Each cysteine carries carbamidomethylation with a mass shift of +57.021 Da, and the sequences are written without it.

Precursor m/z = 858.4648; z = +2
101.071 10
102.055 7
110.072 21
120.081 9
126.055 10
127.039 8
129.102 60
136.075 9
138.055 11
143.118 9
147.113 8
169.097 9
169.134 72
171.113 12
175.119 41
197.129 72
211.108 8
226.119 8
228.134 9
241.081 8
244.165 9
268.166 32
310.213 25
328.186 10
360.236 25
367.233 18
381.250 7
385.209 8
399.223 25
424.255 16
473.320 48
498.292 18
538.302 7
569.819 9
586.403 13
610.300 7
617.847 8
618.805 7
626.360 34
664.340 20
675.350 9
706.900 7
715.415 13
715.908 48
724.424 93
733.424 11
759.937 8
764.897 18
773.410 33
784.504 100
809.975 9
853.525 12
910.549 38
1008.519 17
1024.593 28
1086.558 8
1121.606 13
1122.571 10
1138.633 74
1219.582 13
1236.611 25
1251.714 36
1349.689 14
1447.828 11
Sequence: VAPVINNGS[Phospho]PTILGKR (prob. 99%)
Calculated monoisotopic mass: 1714.9131 Da
Error: +1.1 ppm
Protein match: Metastasis-associated protein MTA1 (MTA1, Q13330)
Position in protein: 568-583
Organism: Homo sapiens
Observed mass: 1714.915 Da
Order not fixed by the main ion series: V1-A2, G8-S9, P10-T11, G14-K15
Assigned peaks: 175.119 (y1), 360.236 (y3), 473.320 (y4), 586.403 (y5), 784.504 (y7), 1008.519 (y9), 1122.571 (y10), 1236.611 (y11), 618.805 (y11^2), 1349.689 (y12), 675.350 (y12^2), 773.410 (y14^2), 171.113 (b2), 268.166 (b3), 367.233 (b4), 853.525 (y8-H3PO4), 910.549 (y9-H3PO4), 1024.593 (y10-H3PO4), 1138.633 (y11-H3PO4), 1219.582 (y11-NH3), 569.819 (y11-H3PO4^2), 610.300 (y11-NH3^2), 1251.714 (y12-H3PO4), 626.360 (y12-H3PO4^2), 1447.828 (y14-H3PO4), 724.424 (y14-H3PO4^2), 764.897 (y14-NH3^2), 759.937 (y15-H3PO4^2), 143.118 (a2), 169.097 (int AP), 169.134 (int PV-CO), 197.129 (int PV), 228.134 (int IN), 310.213 (int PVI), 381.250 (int APVI), 424.255 (int PVIN), 538.302 (int PVINN)

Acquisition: Organism(s): Homo sapiens. Experimental condition: material: cultured cells (cell line). The experiment used Q Exactive HF as its mass spectrometer.